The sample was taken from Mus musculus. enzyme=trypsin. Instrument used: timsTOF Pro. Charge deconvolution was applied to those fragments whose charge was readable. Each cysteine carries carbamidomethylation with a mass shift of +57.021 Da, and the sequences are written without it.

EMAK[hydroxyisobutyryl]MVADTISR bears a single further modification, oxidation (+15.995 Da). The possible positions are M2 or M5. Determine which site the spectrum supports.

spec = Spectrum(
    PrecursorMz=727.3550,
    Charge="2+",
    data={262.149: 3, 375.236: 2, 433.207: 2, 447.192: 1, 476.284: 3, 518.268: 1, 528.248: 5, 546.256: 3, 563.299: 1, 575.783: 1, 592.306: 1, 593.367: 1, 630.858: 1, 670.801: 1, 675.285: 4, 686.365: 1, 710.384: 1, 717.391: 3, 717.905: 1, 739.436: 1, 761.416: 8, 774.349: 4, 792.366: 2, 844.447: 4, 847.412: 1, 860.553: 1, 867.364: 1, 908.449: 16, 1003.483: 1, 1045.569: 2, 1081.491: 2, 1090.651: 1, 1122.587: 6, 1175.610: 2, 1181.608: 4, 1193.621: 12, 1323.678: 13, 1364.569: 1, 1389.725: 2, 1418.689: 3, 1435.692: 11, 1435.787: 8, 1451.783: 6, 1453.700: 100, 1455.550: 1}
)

The modification sits at M5, so the peptide is EMAK[hydroxyisobutyryl]M[Oxidation]VADTISR. Take y(8) at 908.449, y(9) at 1122.587 and y(10) at 1193.621: this evidence fits M5 and not M2.

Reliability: 90%
Interpreted peaks:
parent 1453.70
y(8) 908.45
y(10) 1193.62
y(7) 761.42
y(9) 1122.59
b(4)-18 528.25
b(6)-18 774.35
b(5)-18 675.29
y(4) 476.28
y(2) 262.15
b(4) 546.26
y(3) 375.24
b(6) 792.37
y(10)-18 1175.61
a(4) 518.27